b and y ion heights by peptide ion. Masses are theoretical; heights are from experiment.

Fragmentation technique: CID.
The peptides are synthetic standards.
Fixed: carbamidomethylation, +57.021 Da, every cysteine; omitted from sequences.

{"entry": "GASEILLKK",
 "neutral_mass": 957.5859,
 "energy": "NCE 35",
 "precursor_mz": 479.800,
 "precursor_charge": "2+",
 "data": [[147.113,8,"y1+"],[216.098,5,"b3+"],[251.192,1,"y4++"],[275.208,11,"y2+"],[307.734,1,"y5++"],[345.140,6,"b4+"],[372.255,4,"y6++"],[388.292,22,"y3+"],[406.747,16,"b8++"],[415.771,100,"y7++"],[451.289,12,"y8++"],[458.225,10,"b5+"],[501.376,37,"y4+"],[571.309,13,"b6+"],[614.460,44,"y5+"],[684.393,21,"b7+"],[743.503,27,"y6+"],[812.488,7,"b8+"],[830.535,42,"y7+"],[901.572,1,"y8+"]]}

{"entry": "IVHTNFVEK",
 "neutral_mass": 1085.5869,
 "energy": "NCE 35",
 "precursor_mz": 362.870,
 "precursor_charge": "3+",
 "data": [[138.581,1,"y2++"],[147.113,4,"y1+"],[175.613,1,"b3++"],[188.116,2,"y3++"],[213.160,1,"b2+"],[226.137,1,"b4++"],[261.650,5,"y4++"],[276.155,6,"y2+"],[283.158,3,"b5++"],[318.671,2,"y5++"],[350.219,5,"b3+"],[356.692,100,"b6++"],[369.195,1,"y6++"],[375.224,17,"y3+"],[406.227,1,"b7++"],[437.725,8,"y7++"],[451.266,3,"b4+"],[470.748,3,"b8++"],[487.259,22,"y8++"],[522.292,7,"y4+"],[565.309,3,"b5+"],[636.335,1,"y5+"],[712.378,2,"b6+"],[737.383,1,"y6+"],[811.446,1,"b7+"],[874.442,1,"y7+"]]}

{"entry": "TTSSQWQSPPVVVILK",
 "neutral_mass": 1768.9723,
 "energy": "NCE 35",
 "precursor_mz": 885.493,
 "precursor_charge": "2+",
 "data": [[260.197,1,"y2+"],[290.135,1,"b3+"],[373.281,7,"y3+"],[377.167,1,"b4+"],[472.349,8,"y4+"],[476.315,1,"y9++"],[505.225,6,"b5+"],[540.345,1,"y10++"],[571.418,8,"y5+"],[633.384,3,"y11++"],[670.486,1,"y6+"],[691.305,12,"b6+"],[697.414,3,"y12++"],[740.930,2,"y13++"],[767.539,5,"y7+"],[784.446,14,"y14++"],[819.363,17,"b7+"],[834.970,2,"y15++"],[864.592,100,"y8+"],[906.395,13,"b8+"],[951.624,88,"y9+"],[1003.448,1,"b9+"],[1079.682,45,"y10+"],[1100.501,2,"b10+"],[1199.569,5,"b11+"],[1265.762,36,"y11+"],[1298.638,6,"b12+"],[1393.820,2,"y12+"],[1397.706,10,"b13+"],[1480.852,1,"y13+"],[1510.790,5,"b14+"],[1567.884,1,"y14+"],[1623.874,3,"b15+"]]}

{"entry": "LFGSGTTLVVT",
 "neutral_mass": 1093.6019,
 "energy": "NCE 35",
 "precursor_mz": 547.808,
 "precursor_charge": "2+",
 "data": [[219.134,81,"y2+"],[261.160,21,"b2+"],[318.181,19,"b3+"],[318.202,19,"y3+"],[405.213,12,"b4+"],[431.286,40,"y4+"],[462.235,12,"b5+"],[532.334,49,"y5+"],[563.282,4,"b6+"],[633.382,3,"y6+"],[664.330,21,"b7+"],[690.403,7,"y7+"],[777.414,21,"b8+"],[777.435,21,"y8+"],[834.457,19,"y9+"],[876.483,90,"b9+"],[975.551,100,"b10+"],[981.525,1,"y10+"]]}

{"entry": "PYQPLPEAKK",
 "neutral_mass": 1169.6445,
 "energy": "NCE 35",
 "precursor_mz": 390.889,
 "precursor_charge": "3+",
 "data": [[138.108,1,"y2++"],[147.113,1,"y1+"],[173.626,1,"y3++"],[238.147,1,"y4++"],[261.123,7,"b2+"],[275.208,1,"y2+"],[286.674,94,"y5++"],[343.216,1,"y6++"],[346.245,3,"y3+"],[389.182,1,"b3+"],[455.771,3,"y8++"],[475.287,4,"y4+"],[486.235,59,"b4+"],[537.303,3,"y9++"],[572.340,100,"y5+"],[599.319,12,"b5+"],[685.424,1,"y6+"],[696.372,1,"b6+"],[782.477,1,"y7+"],[825.414,1,"b7+"],[896.451,1,"b8+"]]}

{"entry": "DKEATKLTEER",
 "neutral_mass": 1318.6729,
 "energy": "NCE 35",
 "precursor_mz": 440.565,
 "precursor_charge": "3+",
 "data": [[175.119,10,"y1+"],[187.090,3,"b3++"],[217.106,1,"y3++"],[244.129,14,"b2+"],[267.630,4,"y4++"],[273.132,1,"b5++"],[304.162,42,"y2+"],[324.172,17,"y5++"],[337.179,4,"b6++"],[373.172,13,"b3+"],[388.219,15,"y6++"],[393.721,17,"b7++"],[433.204,19,"y3+"],[438.743,1,"y7++"],[444.209,2,"b4+"],[444.245,2,"b8++"],[474.261,40,"y8++"],[508.767,16,"b9++"],[534.252,77,"y4+"],[538.783,100,"y9++"],[545.257,15,"b5+"],[573.288,8,"b10++"],[602.830,3,"y10++"],[647.336,41,"y5+"],[673.352,17,"b6+"],[775.431,3,"y6+"],[786.436,1,"b7+"],[876.479,1,"y7+"],[887.483,1,"b8+"],[947.516,1,"y8+"]]}